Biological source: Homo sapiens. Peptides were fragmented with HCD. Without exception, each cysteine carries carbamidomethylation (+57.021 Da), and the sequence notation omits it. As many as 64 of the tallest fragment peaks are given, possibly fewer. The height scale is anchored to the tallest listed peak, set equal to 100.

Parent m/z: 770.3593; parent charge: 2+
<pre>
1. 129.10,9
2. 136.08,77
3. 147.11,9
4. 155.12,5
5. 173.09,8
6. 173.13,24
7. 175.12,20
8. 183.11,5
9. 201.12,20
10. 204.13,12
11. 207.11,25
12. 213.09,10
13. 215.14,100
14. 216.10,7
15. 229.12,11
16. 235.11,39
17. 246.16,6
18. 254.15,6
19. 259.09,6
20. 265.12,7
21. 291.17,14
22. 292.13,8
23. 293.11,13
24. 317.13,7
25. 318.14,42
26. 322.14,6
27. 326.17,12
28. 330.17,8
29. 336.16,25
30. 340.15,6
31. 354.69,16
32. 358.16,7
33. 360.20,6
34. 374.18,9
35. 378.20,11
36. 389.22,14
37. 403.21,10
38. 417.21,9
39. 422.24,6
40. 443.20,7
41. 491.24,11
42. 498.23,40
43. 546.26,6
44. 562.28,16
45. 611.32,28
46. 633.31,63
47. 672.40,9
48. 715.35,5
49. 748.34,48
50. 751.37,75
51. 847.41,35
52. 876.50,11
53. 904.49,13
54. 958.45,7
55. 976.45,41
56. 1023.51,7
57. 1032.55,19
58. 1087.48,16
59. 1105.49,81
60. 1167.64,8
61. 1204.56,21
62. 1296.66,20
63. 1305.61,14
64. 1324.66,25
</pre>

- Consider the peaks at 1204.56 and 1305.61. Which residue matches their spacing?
  Delta = 101.05; match: threonine (T) (residue mass 101.05).

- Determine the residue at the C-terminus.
  Arginine, i.e. R.

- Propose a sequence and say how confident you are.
    YATVEEVDAAMNAR (99%)

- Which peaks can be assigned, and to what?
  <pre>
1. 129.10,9 [unassigned]
2. 136.08,77 [immonium Y]
3. 147.11,9 [unassigned]
4. 155.12,5 [unassigned]
5. 173.09,8 [internal-AT]
6. 173.13,24 [internal-TV-CO]
7. 175.12,20 [y1+]
8. 183.11,5 [internal-TV-H2O]
9. 201.12,20 [internal-TV]
10. 204.13,12 [unassigned]
11. 207.11,25 [a2+]
12. 213.09,10 [unassigned]
13. 215.14,100 [unassigned]
14. 216.10,7 [unassigned]
15. 229.12,11 [internal-VE]
16. 235.11,39 [b2+]
17. 246.16,6 [y2+]
18. 254.15,6 [unassigned]
19. 259.09,6 [internal-EE]
20. 265.12,7 [unassigned]
21. 291.17,14 [unassigned]
22. 292.13,8 [unassigned]
23. 293.11,13 [unassigned]
24. 317.13,7 [internal-AMN]
25. 318.14,42 [b3-H2O+]
26. 322.14,6 [unassigned]
27. 326.17,12 [unassigned]
28. 330.17,8 [internal-TVE]
29. 336.16,25 [b3+]
30. 340.15,6 [internal-VEE-H2O]
31. 354.69,16 [unassigned]
32. 358.16,7 [internal-VEE]
33. 360.20,6 [y3+]
34. 374.18,9 [unassigned]
35. 378.20,11 [unassigned]
36. 389.22,14 [unassigned]
37. 403.21,10 [unassigned]
38. 417.21,9 [b4-H2O+]
39. 422.24,6 [unassigned]
40. 443.20,7 [unassigned]
41. 491.24,11 [y4+]
42. 498.23,40 [unassigned]
43. 546.26,6 [b5-H2O+]
44. 562.28,16 [y5+]
45. 611.32,28 [unassigned]
46. 633.31,63 [y6+]
47. 672.40,9 [unassigned]
48. 715.35,5 [unassigned]
49. 748.34,48 [y7+]
50. 751.37,75 [unassigned]
51. 847.41,35 [y8+]
52. 876.50,11 [unassigned]
53. 904.49,13 [unassigned]
54. 958.45,7 [unassigned]
55. 976.45,41 [y9+]
56. 1023.51,7 [unassigned]
57. 1032.55,19 [unassigned]
58. 1087.48,16 [y10-H2O+]
59. 1105.49,81 [y10+]
60. 1167.64,8 [unassigned]
61. 1204.56,21 [y11+]
62. 1296.66,20 [unassigned]
63. 1305.61,14 [y12+]
64. 1324.66,25 [unassigned]
</pre>

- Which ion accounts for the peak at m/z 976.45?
  Ion: y9+. m/z: 976.45. Corresponds to the last 9 residues (EVDAAMNAR), charge 1+.

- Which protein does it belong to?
  Heterogeneous nuclear ribonucleoprotein A1 (HNRNPA1, P09651), residues 62 to 75; the same sequence is also encoded elsewhere (other genes: 1).